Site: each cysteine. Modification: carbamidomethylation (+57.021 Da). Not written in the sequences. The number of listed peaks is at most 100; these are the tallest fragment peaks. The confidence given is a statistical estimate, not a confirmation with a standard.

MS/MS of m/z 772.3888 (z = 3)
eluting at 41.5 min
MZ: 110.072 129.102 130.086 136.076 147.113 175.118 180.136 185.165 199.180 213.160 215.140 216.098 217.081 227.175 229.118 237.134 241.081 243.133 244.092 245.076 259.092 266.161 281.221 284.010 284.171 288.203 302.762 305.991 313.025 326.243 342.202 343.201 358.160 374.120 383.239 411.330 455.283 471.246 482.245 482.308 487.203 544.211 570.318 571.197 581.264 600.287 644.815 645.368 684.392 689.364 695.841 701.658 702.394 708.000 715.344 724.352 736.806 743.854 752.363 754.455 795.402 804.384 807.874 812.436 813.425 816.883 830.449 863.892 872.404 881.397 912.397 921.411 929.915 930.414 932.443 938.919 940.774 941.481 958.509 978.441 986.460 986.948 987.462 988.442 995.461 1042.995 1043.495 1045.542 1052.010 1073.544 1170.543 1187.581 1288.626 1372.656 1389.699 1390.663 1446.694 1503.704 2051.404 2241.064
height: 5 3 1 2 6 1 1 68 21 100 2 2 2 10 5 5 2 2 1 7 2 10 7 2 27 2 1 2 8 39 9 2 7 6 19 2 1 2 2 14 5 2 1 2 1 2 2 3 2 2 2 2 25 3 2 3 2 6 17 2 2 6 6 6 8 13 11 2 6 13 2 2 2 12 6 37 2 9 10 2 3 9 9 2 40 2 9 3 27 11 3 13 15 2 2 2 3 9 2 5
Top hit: VLILDEEGGTTNDQQGYVVHK (99%)
Monoisotopic mass: 2314.1441 Da; Error: +0.2 ppm; Intensity explained: 87%; Bonds covered: 18 of 20; Protein match: Uncharacterized protein C3orf20 (C3orf20, Q8ND61); Residues: 442-462; Taxon: Homo sapiens; Measured neutral mass: 2314.145 Da; Order not shown by the fragments: V1-L2, G9-T10
Annotation: 110.072 imm. H, 129.102 y1-H2O, 130.086 y1-NH3, 136.076 imm. Y, 147.113 y1, 185.165 a2, 199.180 LI-CO internal, 213.160 b2, 216.098 TN internal, 217.081 DE-CO internal, 227.175 LI internal, 229.118 LD internal, 237.134 VH internal, 241.081 EE-H2O internal, 244.092 DQ internal, 245.076 DE internal, 259.092 EE internal, 266.161 y2-H2O, 284.171 y2, 326.243 b3, 342.202 ILD internal, 358.160 LDE internal, 374.120 DEE internal, 383.239 y3, 455.283 LILD internal, 471.246 y8-NH3++, 482.308 y4, 487.203 LDEE internal, 644.815 y11++, 645.368 y5, 702.394 y6, 715.344 y13-NH3++, 743.854 y14-NH3++, 752.363 y14++, 807.874 y15-H2O++, 812.436 b7, 813.425 y7-NH3, 816.883 y15++, 830.449 y7, 872.404 y16-H2O++, 881.397 y16++, 929.915 y17-H2O++, 930.414 y17-NH3++, 938.919 y17++, 941.481 y8-NH3, 958.509 y8, 986.460 y18-H2O++, 986.948 y18-NH3++, 995.461 y18++, 1042.995 y19-H2O++, 1043.495 y19-NH3++, 1052.010 y19++, 1073.544 y9, 1170.543 y10-NH3, 1187.581 y10, 1288.626 y11, 1372.656 y12-NH3, 1446.694 y13, 1503.704 y14

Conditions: organism=Homo sapiens. Peptide fragmentation: HCD.